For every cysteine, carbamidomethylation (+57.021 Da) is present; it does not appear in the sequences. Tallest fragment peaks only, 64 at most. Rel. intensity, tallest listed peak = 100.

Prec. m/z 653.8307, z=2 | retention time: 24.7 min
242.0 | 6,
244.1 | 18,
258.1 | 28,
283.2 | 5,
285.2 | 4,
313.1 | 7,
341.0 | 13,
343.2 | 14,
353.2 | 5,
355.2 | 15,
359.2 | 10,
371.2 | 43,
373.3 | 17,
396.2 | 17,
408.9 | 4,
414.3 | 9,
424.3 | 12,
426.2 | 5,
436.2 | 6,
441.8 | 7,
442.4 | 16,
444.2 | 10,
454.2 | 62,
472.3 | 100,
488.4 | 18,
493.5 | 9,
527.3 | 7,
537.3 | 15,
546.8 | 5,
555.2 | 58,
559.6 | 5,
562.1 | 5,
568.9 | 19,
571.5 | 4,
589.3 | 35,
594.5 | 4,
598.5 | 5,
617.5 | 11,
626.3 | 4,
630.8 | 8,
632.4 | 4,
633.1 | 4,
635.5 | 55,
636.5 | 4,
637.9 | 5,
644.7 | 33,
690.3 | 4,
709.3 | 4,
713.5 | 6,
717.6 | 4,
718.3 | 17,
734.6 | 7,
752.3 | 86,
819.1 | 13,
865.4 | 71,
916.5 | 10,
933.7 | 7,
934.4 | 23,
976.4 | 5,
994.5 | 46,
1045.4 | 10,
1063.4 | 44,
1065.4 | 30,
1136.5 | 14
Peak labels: 242.0 is b3+, 244.1 is y2+, 285.2 is a4+, 313.1 is b4+, 355.2 is y3-H2O+, 373.3 is y3+, 414.3 is a5+, 424.3 is b5-H2O+, 442.4 is b5+, 488.4 is y4+, 527.3 is a6+, 537.3 is b6-H2O+, 555.2 is b6+, 568.9 is y10++, 589.3 is y5+, 644.7 is prec-H2O++, 718.3 is b7+, 752.3 is y6+, 865.4 is y7+, 916.5 is b9-H2O+, 934.4 is b9+, 976.4 is y8-H2O+, 994.5 is y8+, 1045.4 is b10-H2O+, 1063.4 is b10+, 1065.4 is y9+, 1136.5 is y10+
Sequence: GLAAEIYTDEPK
Assignment confidence: 99%
PTMs: none; Chemical formula: C58H91N13O21; Theoretical neutral mass: 1305.6452 Da; Precursor mass error: +1.2 ppm; Share of listed intensity explained: 56%; Backbone bonds with an ion: 9 of 11; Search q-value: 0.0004; Taxon: Acetobacterium wieringae; Neutral mass: 1305.647 Da

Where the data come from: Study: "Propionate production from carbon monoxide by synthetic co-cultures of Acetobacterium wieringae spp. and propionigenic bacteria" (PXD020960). Organisms in this study: Acetobacterium wieringae and Anaerotignum neopropionicum DSM 3847. Sample details: strain: Acetobacterium wieringae strain JM + Anaerotignum neopropionicum DSM 3847; material: cell pellet; treatment: carbon monoxide with 20 mM acetate; medium: basal medium with 1 mM formate, 0.1 g/L yeast extract, 20 mM acetate, CO/N2/CO2 (50:30:20) headspace; time: day 4; extract: SDS lysate, in-gel trypsin digest; fraction: gel slice 2. Digestion protease: trypsin. Instrument used: LTQ Orbitrap. Fragmentation used: CID. Fragment tolerance: 0.5 m/z.